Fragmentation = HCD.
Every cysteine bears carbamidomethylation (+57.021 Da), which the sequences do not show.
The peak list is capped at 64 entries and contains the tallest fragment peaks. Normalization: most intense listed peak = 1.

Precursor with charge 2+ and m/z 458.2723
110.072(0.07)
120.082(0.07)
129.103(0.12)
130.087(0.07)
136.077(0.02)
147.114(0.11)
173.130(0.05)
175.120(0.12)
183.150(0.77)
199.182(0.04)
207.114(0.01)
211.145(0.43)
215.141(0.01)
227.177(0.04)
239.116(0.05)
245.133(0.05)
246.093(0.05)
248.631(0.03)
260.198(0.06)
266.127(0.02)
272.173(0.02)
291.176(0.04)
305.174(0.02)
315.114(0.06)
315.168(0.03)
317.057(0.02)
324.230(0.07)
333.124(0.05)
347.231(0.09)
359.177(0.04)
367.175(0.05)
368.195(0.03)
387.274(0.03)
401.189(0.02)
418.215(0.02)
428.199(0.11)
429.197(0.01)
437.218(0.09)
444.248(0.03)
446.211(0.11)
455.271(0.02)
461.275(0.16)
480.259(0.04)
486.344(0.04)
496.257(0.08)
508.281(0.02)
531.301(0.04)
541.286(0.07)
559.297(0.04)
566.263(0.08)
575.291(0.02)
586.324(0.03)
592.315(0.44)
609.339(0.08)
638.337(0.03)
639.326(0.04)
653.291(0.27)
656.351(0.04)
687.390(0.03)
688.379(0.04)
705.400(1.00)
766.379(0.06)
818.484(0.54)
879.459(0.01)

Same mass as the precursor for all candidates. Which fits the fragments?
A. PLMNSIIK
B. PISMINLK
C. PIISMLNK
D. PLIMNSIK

D - PLIMNSIK. Ion matches (b and y): 6 for A, 6 for B, 6 for C and 11 for D.

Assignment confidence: very high, 99%
Assignments: 705.400 y6, 183.150 a2, 818.484 y7, 592.315 y5, 211.145 b2, 461.275 y4, 129.103 y1-H2O, 147.114 y1, 446.211 internal IMNS, 347.231 y3, 130.087 y1-NH3, 324.230 b3, 315.114 internal MNS-H2O, 260.198 y2, 333.124 internal MNS, 246.093 internal MN, 245.133 internal IM, 656.351 b6, 688.379 y6-NH3, 359.177 internal IMN, 199.182 internal LI-CO, 639.326 b6-NH3, 227.177 internal LI, 315.168 internal NSI, 638.337 b6-H2O, 687.390 y6-H2O, 444.248 y4-NH3, 575.291 y5-NH3, 455.271 b4